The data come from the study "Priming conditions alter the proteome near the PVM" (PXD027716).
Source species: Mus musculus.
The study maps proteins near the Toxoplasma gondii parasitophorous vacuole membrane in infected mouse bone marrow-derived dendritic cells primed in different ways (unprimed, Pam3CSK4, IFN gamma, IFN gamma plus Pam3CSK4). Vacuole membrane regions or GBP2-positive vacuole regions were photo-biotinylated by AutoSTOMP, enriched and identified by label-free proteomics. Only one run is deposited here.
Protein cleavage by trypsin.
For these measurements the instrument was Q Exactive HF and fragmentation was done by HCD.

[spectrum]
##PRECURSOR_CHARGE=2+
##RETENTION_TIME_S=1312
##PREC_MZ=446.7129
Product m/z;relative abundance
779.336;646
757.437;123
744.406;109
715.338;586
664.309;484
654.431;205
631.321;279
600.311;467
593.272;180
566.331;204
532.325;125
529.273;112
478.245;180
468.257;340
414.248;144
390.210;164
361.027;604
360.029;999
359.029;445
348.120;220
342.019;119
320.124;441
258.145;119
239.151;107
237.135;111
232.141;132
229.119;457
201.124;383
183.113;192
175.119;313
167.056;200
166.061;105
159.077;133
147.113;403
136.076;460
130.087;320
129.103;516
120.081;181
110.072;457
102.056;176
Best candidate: IDADM[+15.9949]VGR (almost certain)
Elemental formula: C35H61N11O14S; Cleavages seen: 6 of 7; Stretches of unproven order: M5-V6
Fragment assignments: y(1) (175.119), a(2) (201.124), b(2) (229.119), y(2) (232.141), y(4)-CH4SO (414.248), y(4) (478.245), y(5)-CH4SO (529.273), y(5) (593.272), y(6)-CH4SO (600.311), y(6) (664.309), y(7)-CH4SO (715.338), y(7) (779.336)